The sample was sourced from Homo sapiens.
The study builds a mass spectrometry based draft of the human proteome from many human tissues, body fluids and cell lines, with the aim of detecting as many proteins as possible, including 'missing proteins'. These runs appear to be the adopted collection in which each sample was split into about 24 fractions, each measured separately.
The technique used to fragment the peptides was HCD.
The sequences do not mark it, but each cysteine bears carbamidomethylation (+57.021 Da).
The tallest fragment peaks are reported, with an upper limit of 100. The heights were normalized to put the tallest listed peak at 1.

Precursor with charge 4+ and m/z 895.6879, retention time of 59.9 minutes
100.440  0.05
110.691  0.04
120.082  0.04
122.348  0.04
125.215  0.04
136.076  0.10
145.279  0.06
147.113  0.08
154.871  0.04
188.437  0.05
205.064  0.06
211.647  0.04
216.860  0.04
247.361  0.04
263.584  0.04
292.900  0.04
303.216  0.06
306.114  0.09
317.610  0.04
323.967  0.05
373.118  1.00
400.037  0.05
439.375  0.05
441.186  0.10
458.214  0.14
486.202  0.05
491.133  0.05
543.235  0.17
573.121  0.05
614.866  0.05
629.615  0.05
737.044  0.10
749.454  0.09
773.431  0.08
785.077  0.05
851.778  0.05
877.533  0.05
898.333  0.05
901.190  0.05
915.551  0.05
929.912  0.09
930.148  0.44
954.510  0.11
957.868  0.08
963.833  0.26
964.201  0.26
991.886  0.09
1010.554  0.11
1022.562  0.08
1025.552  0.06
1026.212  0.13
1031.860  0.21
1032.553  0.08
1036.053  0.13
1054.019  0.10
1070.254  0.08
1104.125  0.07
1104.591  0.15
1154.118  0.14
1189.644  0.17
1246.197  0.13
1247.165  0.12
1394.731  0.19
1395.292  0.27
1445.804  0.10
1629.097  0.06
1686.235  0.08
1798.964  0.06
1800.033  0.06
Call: QNM(ox)IGMTPTVIAVHYLDETEQWEKFGLEKR - weak, 60%
Precursor neutral mass: 3578.722 Da
What each peak is: 120.08 F immonium, 136.08 Y immonium, 303.22 y(2), 373.12 b(3)-17, 486.20 b(4)-17, 877.53 y(7), 930.15 y(23)^3+, 963.83 y(24)^3+, 1394.73 y(23)^2+